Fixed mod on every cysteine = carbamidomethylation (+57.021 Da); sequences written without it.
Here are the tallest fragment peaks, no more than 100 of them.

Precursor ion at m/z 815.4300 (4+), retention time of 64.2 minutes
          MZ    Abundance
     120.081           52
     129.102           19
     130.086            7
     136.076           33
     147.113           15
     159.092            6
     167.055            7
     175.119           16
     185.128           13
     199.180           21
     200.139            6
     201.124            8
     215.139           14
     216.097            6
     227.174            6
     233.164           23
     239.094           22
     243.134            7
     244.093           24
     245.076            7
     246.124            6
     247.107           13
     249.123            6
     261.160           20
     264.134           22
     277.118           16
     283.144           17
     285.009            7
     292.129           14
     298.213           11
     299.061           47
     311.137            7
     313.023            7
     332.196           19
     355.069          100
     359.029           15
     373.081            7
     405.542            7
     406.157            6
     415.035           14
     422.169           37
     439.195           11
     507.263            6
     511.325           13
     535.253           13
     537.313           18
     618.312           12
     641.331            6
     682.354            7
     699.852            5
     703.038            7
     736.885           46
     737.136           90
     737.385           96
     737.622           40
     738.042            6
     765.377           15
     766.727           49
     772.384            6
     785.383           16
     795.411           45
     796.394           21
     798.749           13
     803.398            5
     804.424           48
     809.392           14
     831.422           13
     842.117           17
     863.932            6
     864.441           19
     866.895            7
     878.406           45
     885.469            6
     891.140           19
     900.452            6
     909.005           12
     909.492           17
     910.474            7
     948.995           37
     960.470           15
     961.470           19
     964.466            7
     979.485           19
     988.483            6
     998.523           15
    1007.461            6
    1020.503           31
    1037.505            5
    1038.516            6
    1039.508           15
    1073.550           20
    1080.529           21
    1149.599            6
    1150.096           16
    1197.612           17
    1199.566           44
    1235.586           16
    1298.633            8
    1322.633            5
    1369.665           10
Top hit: (+43.01)-PRQYFLLSSQVGLHPEYREDLEALQVK (highly likely, 90%)
Elemental formula: C147H228N40O44
Mass error: +2.3 ppm
Organism: Homo sapiens
Peak assignments: 147.113 = y1, 795.411 = y13^2, 863.932 = y14^2, 948.995 = y16^2, 998.523 = y17^2, 1149.599 = y20^2, 766.727 = y20^3, 804.424 = y21^3, 842.117 = y22^3, 891.140 = y23^3, 129.102 = y1-18, 130.086 = y1-17, 1197.612 = y21-17^2, 439.195 = int(QYF), 120.081 = Imm-F, 136.076 = Imm-Y, 1150.096 = y20^2+i

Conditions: The biological material was derived from Homo sapiens. Method used for fragmentation: HCD.